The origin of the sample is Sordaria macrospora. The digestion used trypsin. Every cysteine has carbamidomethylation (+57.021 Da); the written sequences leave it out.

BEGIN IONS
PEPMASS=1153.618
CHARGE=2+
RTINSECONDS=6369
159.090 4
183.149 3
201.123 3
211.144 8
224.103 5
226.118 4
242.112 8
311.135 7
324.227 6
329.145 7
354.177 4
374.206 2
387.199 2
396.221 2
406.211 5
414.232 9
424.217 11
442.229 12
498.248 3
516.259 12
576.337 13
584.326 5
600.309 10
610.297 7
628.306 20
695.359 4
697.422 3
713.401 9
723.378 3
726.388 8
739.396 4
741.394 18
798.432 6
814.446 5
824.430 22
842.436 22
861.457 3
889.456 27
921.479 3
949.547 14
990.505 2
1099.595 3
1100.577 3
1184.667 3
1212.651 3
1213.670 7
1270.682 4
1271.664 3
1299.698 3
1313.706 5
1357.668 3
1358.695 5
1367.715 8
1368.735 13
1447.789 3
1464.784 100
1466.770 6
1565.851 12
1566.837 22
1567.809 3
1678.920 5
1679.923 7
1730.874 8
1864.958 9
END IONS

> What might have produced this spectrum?
PGSSLWLTPPPSHPLYPILSF
Match confidence: 99%
Other candidates: none close

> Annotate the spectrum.
576.337 → y5
739.396 → y6
949.547 → y8
1270.682 → y11
1367.715 → y12
1464.784 → y13
1565.851 → y14
1678.920 → y15
242.112 → b3
329.145 → b4
442.229 → b5
628.306 → b6
741.394 → b7
842.436 → b8
1357.668 → b13
1567.809 → b15
1730.874 → b16
224.103 → b3-H2O
311.135 → b4-H2O
424.217 → b5-H2O
610.297 → b6-H2O
723.378 → b7-H2O
824.430 → b8-H2O
921.479 → b9-H2O
414.232 → a5
600.309 → a6
814.446 → a8
183.149 → internal PL-CO
201.123 → internal SL
211.144 → internal PL
324.227 → internal PIL
374.206 → internal PLY
387.199 → internal SLW
697.422 → internal PLYPIL
159.090 → Imm-W
1679.923 → y15 iso1

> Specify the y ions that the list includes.
y5, y6, y8, y11, y12, y13, y14 and y15.

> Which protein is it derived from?
2',3'-cyclic-nucleotide 3'-phosphodiesterase (SMACR_03260, A0A8S9A1P6), residues 2 to 22.

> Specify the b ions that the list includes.
b3, b4, b5, b6, b7, b8, b13, b15 and b16.